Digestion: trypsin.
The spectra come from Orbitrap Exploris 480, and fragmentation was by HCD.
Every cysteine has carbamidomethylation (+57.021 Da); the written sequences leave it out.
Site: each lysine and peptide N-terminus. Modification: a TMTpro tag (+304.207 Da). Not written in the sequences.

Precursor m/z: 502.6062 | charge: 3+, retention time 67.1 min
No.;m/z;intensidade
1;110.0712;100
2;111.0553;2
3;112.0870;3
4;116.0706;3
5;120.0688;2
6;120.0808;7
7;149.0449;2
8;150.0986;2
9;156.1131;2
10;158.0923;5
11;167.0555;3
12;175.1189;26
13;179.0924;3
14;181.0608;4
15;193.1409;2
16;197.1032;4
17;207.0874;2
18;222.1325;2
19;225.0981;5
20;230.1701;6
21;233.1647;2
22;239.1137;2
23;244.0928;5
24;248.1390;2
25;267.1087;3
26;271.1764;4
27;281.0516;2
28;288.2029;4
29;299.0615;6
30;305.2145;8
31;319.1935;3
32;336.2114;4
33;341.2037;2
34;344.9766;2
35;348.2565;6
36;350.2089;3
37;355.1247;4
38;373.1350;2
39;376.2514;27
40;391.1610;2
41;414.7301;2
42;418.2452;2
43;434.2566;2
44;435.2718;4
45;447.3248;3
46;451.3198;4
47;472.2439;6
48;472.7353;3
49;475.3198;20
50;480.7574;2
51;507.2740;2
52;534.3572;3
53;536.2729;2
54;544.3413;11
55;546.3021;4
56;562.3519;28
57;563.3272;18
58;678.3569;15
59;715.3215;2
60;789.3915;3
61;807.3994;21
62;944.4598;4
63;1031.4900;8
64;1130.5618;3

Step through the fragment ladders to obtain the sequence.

Given a precursor m/z of 502.6062 and a charge of 3+, the neutral mass equals 1504.797 Da.

y series, read from the C-terminus, starting from water plus a proton (19.018):
y1 175.1189: +156.1011 = R
y2 288.2029: +113.0840 = L/I
y3 435.2718: +147.0689 = F
y4 563.3272: +128.0554 = Q
y5 678.3569: +115.0297 = D
y6 807.3994: +129.0425 = E
y7 944.4598: +137.0604 = H
y8 1031.4900: +87.0302 = S
y9 1130.5618: +99.0718 = V
Gap between the last y ion and the whole peptide (MH+): 375.24 = A with the terminal +304.21

b ladder, read from the N-terminal end, beginning with a proton (1.007):
b1 376.2514: +375.2441 = A with the terminal +304.21
b2 475.3198: +99.0684 = V
b3 562.3519: +87.0321 = S

The peptide AVSHEDQFLR is the match, with a theoretical mass of 1504.796 Da. The steps do not tell L from I, so the letters chosen there are not shown by the ladders.

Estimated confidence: 99%
Explained peaks:
mz,ion
175.12,y1 +R
288.20,y2 +L
435.27,y3 +F
563.33,y4 +Q
678.36,y5 +D
807.40,y6 +E
944.46,y7 +H
472.74,y7 2+
1031.49,y8 +S
1130.56,y9 +V
376.25,b1 +A
475.32,b2 +V
562.35,b3 +S
350.21,b4 2+ +H
414.73,b5 2+ +E
472.24,b6 2+ +D
536.27,b7 2+ +Q
158.09,y1-NH3
271.18,y2-NH3
418.25,y3-NH3
546.30,y4-NH3
789.39,y6-H2O
544.34,b3-H2O
341.20,b4-H2O 2+
348.26,a1
447.32,a2
534.36,a3
197.10,int SH-CO
207.09,int SH-H2O
225.10,int SH
239.11,int HE-CO
244.09,int DQ
267.11,int HE
355.12,int EDQ-H2O
373.14,int EDQ
391.16,int DQF
110.07,Imm-H
112.09,Imm-R-NH3
120.08,Imm-F
305.21,tag ion